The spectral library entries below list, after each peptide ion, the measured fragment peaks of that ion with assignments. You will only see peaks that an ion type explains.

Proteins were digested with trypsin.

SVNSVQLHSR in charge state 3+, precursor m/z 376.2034
x 159.113, ab 100, assignment a2 | x 169.097, ab 2, assignment b2-H2O | x 174.087, ab 10, assignment internal-NS-CO | x 175.119, ab 10, assignment y1 | x 184.072, ab 4, assignment internal-NS-H2O |
x 187.108, ab 10, assignment b2 | x 200.108, ab 1, assignment y3^2 | x 202.082, ab 8, assignment internal-NS | x 214.120, ab 1, assignment internal-VN | x 228.133, ab 3, assignment internal-VQ |
x 251.151, ab 2, assignment internal-LH | x 256.651, ab 1, assignment y4^2 | x 262.151, ab 8, assignment y2 | x 283.140, ab 5, assignment b3-H2O | x 284.124, ab 4, assignment b3-NH3 |
x 301.151, ab 5, assignment b3 | x 311.674, ab 3, assignment y5-H2O^2 | x 312.168, ab 5, assignment y5-NH3^2 | x 315.166, ab 2, assignment internal-SVQ | x 320.681, ab 2, assignment y5^2 |
x 370.213, ab 2, assignment y6^2 | x 382.182, ab 3, assignment y3-NH3 | x 399.210, ab 16, assignment y3 | x 413.731, ab 2, assignment y7^2 | x 462.239, ab 1, assignment y8-NH3^2 |
x 512.294, ab 18, assignment y4 | x 622.342, ab 3, assignment y5-H2O | x 623.326, ab 7, assignment y5-NH3 | x 640.352, ab 25, assignment y5 | x 722.399, ab 1, assignment y6-NH3 |
x 739.421, ab 10, assignment y6 | x 826.448, ab 2, assignment y7
Confidence in the match: almost certain